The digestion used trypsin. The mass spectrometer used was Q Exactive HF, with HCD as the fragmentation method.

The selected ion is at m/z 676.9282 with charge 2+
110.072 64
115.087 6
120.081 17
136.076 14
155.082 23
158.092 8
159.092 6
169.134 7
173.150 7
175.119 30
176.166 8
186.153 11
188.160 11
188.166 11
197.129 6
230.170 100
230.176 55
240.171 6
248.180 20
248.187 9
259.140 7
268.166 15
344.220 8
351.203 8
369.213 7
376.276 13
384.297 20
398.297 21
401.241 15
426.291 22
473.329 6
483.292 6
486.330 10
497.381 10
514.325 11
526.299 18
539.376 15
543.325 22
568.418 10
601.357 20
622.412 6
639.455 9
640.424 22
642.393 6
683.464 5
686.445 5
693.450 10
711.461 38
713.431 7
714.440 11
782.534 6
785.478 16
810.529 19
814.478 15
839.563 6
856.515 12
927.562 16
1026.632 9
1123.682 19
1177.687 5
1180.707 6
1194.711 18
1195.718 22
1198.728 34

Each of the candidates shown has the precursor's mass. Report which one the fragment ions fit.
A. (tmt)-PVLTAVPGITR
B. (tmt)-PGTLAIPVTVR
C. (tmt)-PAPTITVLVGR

The answer is A. Matched b and y ions by option: 12 for A, 2 for B and 2 for C.

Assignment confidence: 0.99
Fragment annotation: 158.09 is y1-NH3+, 175.12 is y1+, 230.17 is tag ion, 259.14 is y2-NH3+, 268.17 is AVP internal, 369.21 is TAVP internal, 398.30 is a2+, 426.29 is b2+, 526.30 is y5-NH3+, 539.38 is b3+, 543.33 is y5+, 622.41 is b4-H2O+, 640.42 is b4+, 642.39 is y6+, 683.46 is a5+, 693.45 is b5-H2O+, 711.46 is b5+, 713.43 is y7+, 782.53 is a6+, 810.53 is b6+, 814.48 is y8+, 927.56 is y9+, 1026.63 is y10+